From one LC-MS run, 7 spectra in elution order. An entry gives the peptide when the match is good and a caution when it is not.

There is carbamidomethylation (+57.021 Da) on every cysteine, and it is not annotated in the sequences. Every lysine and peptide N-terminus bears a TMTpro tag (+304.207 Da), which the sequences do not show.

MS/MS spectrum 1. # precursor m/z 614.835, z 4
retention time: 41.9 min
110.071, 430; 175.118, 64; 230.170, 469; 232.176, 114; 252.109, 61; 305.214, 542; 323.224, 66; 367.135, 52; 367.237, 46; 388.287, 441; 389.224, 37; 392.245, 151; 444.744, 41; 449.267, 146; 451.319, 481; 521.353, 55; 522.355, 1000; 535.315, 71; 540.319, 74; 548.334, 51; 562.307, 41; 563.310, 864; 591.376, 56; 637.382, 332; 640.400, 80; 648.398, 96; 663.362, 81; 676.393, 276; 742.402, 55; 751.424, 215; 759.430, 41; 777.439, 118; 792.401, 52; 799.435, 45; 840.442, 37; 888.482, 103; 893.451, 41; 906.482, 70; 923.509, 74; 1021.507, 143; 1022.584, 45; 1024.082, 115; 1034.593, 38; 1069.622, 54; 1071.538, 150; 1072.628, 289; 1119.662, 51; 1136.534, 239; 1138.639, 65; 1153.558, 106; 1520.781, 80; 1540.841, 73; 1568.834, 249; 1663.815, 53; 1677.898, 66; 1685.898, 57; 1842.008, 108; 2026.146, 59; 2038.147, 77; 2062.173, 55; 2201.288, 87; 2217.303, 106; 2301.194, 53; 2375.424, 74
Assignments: [(522.355, "y2"), (563.310, "b3"), (305.214, "cleaved tag"), (451.319, "y1"), (110.071, "Imm-H"), (637.382, "y3"), (676.393, "b4"), (1568.834, "b9"), (1136.534, "b8"), (751.424, "y4"), (392.245, "b1"), (449.267, "b2"), (1021.507, "b7"), (777.439, "b5"), (888.482, "y5"), (648.398, "a4"), (663.362, "DDK internal"), (1540.841, "a9"), (535.315, "a3"), (906.482, "b6"), (252.109, "HN internal"), (367.135, "HNN[Deamidated] internal"), (792.401, "EDDK internal"), (548.334, "DK internal"), (799.435, "DKHN internal"), (444.744, "y5(2+)"), (759.430, "b5-H2O"), (840.442, "y9(2+)")]
Peptide candidates:
1) SGNLTEDDKHNN[Deamidated]AK | high
Monoisotopic mass: 2455.3125 Da; Bonds covered: 13 of 13; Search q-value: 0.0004

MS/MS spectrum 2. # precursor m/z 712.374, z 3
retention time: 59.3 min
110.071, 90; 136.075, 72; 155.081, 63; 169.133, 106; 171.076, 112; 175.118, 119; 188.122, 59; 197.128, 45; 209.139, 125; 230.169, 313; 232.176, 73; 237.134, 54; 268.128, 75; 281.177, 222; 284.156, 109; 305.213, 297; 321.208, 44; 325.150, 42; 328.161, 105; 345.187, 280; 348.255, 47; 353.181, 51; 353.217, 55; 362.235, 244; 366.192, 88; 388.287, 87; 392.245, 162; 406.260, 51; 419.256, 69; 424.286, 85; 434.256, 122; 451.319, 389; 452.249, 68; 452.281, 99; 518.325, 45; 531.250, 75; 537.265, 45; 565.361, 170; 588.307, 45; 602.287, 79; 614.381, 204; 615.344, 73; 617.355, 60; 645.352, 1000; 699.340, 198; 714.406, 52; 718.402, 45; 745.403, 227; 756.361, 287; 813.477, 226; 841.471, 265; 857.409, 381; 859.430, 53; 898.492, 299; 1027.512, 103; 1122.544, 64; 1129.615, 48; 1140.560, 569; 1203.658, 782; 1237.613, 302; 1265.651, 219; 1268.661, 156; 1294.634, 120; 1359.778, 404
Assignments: [(645.352, "b4"), (1140.560, "y12"), (857.409, "y9"), (1237.613, "y13"), (898.492, "b7"), (305.213, "cleaved tag"), (756.361, "y8"), (345.187, "y3"), (841.471, "b6"), (362.235, "b1"), (813.477, "a6"), (699.340, "y7"), (1294.634, "y14"), (175.118, "y1"), (171.076, "P[Oxidation]G internal"), (169.133, "PV-CO internal"), (328.161, "y3-NH3"), (1027.512, "y11"), (602.287, "y6"), (531.250, "y5"), (268.128, "P[Oxidation]GP internal"), (1122.544, "y12-H2O"), (155.081, "GP internal"), (617.355, "a4"), (537.265, "P[Oxidation]P[Oxidation]GPVG internal"), (197.128, "PV internal"), (325.150, "GPP[Oxidation]G internal")]
Peptide candidates:
1) GP[Oxidation]P[Oxidation]GPVGPP[Oxidation]GLTGPAGEP[Oxidation]GR | medium

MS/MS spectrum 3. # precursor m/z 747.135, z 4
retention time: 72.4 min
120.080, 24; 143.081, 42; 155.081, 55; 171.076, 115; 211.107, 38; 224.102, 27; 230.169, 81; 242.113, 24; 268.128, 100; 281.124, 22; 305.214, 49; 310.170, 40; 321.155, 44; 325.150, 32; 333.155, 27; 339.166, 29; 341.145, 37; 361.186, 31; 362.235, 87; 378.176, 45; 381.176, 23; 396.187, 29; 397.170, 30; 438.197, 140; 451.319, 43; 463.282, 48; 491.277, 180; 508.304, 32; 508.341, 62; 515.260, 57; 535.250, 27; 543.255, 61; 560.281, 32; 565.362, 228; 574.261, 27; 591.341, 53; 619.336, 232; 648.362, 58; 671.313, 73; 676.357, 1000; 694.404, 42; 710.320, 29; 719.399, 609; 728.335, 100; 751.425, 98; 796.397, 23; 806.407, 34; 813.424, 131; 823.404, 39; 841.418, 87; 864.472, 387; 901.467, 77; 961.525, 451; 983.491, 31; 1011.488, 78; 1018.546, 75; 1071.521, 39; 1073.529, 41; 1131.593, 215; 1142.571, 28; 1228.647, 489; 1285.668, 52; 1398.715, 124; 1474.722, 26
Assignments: [(676.357, "b4"), (1228.647, "y10"), (961.525, "y7"), (864.472, "y6"), (619.336, "b3"), (565.362, "y3"), (1131.593, "y9"), (491.277, "b2"), (438.197, "P[Oxidation]GPP[Oxidation]G internal"), (1398.715, "y12"), (171.076, "P[Oxidation]G internal"), (268.128, "P[Oxidation]GP internal"), (751.425, "y5"), (362.235, "b1"), (901.467, "b7"), (1018.546, "y8"), (508.341, "y2"), (543.255, "PGPSGF internal"), (648.362, "a4"), (155.081, "PG internal"), (591.341, "a3"), (1285.668, "y11"), (305.214, "cleaved tag"), (463.282, "a2"), (451.319, "y1"), (143.081, "P[Oxidation]G-CO internal"), (694.404, "y4"), (211.107, "PP[Oxidation] internal"), (325.150, "GPP[Oxidation]G internal"), (397.170, "PP[Oxidation]GE internal"), (339.166, "PGPS internal"), (396.187, "PGPSG internal"), (1142.571, "b10"), (333.155, "GFQ internal"), (535.250, "P[Oxidation]GPP[Oxidation]GP internal"), (224.102, "GPS-H2O internal"), (574.261, "PSGFQG internal"), (1474.722, "b13"), (242.113, "GPS internal"), (120.080, "Imm-F"), (381.176, "P[Oxidation]GPP[Oxidation] internal")]
Peptide candidates:
1) GEQGAPGPSGFQGLP[Oxidation]GPP[Oxidation]GPP[Oxidation]GEGGK | medium

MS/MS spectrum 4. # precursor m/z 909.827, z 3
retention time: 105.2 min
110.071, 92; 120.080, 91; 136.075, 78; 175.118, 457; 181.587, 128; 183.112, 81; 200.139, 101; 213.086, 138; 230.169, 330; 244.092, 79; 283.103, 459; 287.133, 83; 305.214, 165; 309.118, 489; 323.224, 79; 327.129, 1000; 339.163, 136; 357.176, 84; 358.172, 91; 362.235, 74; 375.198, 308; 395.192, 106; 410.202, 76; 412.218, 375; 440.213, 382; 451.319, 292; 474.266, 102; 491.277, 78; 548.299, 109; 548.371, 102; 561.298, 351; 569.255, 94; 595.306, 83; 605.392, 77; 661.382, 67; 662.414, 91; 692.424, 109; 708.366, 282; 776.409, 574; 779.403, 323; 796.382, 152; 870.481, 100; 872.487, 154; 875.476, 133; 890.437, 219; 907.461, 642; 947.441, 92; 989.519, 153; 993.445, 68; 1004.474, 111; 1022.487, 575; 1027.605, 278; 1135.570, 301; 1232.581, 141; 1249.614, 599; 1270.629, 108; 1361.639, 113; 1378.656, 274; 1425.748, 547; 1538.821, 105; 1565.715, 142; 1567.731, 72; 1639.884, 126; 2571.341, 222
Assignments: [(776.409, "b5"), (1425.748, "y11"), (451.319, "y1"), (305.214, "cleaved tag"), (989.519, "b7"), (875.476, "b6"), (1639.884, "y13"), (548.299, "b3"), (692.424, "y4"), (1538.821, "y12"), (548.371, "y2"), (491.277, "b2"), (605.392, "y3"), (362.235, "b1"), (661.382, "b4")]
Peptide candidates:
1) GEGLDVNVTLPEGDISISGPK and a sodium ion in place of a proton (+21.982 Da), position not fixed by the fragments | fairly high

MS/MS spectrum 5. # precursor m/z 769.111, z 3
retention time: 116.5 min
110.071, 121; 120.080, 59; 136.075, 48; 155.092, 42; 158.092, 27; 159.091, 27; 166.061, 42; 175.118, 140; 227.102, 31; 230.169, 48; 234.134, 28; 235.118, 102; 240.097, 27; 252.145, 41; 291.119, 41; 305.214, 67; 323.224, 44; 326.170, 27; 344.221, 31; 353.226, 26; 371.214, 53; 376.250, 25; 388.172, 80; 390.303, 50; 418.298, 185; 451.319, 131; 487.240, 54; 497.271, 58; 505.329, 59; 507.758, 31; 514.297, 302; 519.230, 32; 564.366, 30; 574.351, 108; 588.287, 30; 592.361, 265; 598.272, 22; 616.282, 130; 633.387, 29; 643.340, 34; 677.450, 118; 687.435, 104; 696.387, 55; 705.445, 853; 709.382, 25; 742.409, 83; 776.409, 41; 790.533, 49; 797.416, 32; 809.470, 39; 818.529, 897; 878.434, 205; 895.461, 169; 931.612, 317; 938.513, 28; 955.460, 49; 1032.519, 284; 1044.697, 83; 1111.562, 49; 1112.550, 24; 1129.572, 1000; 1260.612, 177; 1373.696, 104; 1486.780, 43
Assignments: [(1129.572, "y9"), (818.529, "b5"), (705.445, "b4"), (931.612, "b6"), (514.297, "y4"), (1032.519, "y8"), (592.361, "b3"), (878.434, "y7-NH3"), (418.298, "b1"), (1260.612, "y10"), (895.461, "y7"), (175.118, "y1"), (616.282, "PHH[Oxidation]VE internal"), (110.071, "Imm-H"), (677.450, "a4"), (574.351, "b3-H2O"), (1373.696, "y11"), (687.435, "b4-H2O"), (235.118, "PH internal"), (742.409, "y6"), (1044.697, "b7"), (388.172, "PHH[Oxidation] internal"), (305.214, "cleaved tag"), (505.329, "b2"), (497.271, "y4-NH3"), (487.240, "PHH[Oxidation]V internal"), (390.303, "a1"), (1111.562, "y9-H2O"), (790.533, "a5"), (1486.780, "y12"), (291.119, "HH[Oxidation] internal"), (643.340, "y5"), (519.230, "HH[Oxidation]VE internal"), (227.102, "EP internal"), (507.758, "y8-H2O(2+)"), (564.366, "a3"), (158.092, "y1-NH3"), (326.170, "VEP internal"), (1112.550, "y9-NH3")]
Peptide candidates:
1) LSSLIILMPHH[Oxidation]VEPLER as its M+1 isotope | high
Monoisotopic mass: 2303.2996 Da; Bonds covered: 14 of 16

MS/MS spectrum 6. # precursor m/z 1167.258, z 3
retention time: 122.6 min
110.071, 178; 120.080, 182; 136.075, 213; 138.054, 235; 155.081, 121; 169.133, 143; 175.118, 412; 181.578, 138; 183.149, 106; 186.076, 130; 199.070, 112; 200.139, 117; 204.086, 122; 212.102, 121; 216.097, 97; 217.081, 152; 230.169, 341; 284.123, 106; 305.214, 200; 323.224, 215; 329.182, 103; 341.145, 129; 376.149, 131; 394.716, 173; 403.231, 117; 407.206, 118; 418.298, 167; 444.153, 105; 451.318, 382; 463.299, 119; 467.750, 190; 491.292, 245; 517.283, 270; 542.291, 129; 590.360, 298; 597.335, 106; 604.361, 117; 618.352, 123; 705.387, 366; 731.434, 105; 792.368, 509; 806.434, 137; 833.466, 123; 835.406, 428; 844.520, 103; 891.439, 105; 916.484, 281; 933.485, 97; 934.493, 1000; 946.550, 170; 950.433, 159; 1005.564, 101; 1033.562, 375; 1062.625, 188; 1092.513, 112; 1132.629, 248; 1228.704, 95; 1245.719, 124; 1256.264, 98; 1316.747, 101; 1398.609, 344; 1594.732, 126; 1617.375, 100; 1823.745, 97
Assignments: [(934.493, "b5"), (835.406, "y7"), (175.118, "y1"), (1033.562, "b6"), (705.387, "b3"), (1398.609, "y12"), (590.360, "b2"), (916.484, "b5-H2O"), (1132.629, "b7"), (491.292, "b1"), (136.075, "Imm-Y"), (305.214, "cleaved tag"), (950.433, "y8"), (217.081, "DT internal"), (806.434, "b4"), (376.149, "PYD internal"), (1594.732, "y14"), (1245.719, "b8"), (155.081, "PG internal"), (463.299, "a1"), (407.206, "y3"), (199.070, "DT-H2O internal"), (1092.513, "y19(2+)"), (329.182, "TQV internal"), (1316.747, "b9"), (1005.564, "a6"), (216.097, "NT internal")]
Peptide candidates:
1) WVDTQVVLALPYDTPVPGYMN[Deamidated]NTVNTMR | fairly high
Monoisotopic mass: 3498.7488 Da; Bonds covered: 15 of 27; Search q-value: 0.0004

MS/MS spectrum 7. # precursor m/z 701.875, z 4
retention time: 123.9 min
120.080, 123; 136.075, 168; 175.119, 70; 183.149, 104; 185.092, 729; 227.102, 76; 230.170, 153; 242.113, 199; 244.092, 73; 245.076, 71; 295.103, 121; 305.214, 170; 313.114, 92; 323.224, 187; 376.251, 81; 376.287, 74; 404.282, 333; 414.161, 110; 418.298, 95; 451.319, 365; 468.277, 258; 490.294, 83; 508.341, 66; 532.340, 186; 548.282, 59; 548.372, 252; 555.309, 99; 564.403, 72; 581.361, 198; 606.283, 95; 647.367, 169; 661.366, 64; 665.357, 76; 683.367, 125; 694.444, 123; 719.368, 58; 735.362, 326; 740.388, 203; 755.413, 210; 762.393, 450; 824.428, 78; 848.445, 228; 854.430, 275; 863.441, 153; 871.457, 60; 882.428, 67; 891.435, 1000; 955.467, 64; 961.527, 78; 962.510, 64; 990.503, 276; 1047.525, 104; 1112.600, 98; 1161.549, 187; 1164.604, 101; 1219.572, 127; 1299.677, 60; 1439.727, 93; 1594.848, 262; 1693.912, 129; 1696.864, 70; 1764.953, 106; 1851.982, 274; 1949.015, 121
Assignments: [(468.277, "b1"), (581.361, "b2"), (305.214, "cleaved tag"), (136.075, "Imm-Y"), (120.080, "Imm-F"), (694.444, "b3"), (606.283, "y5"), (1439.727, "y12"), (175.119, "y1"), (882.428, "y7"), (719.368, "y6")]
Peptide candidates:
1) YILSDSSPVPEFPLAYLTSENR as its M+2 isotope | medium

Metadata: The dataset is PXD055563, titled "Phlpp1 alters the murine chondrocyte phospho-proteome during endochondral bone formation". Sample from Mus musculus. Conditions of this sample: material: chondrocytes; extract: total protein (unenriched); fraction: 10. Cleaved with trypsin. MS/MS acquired on Orbitrap Fusion Lumos.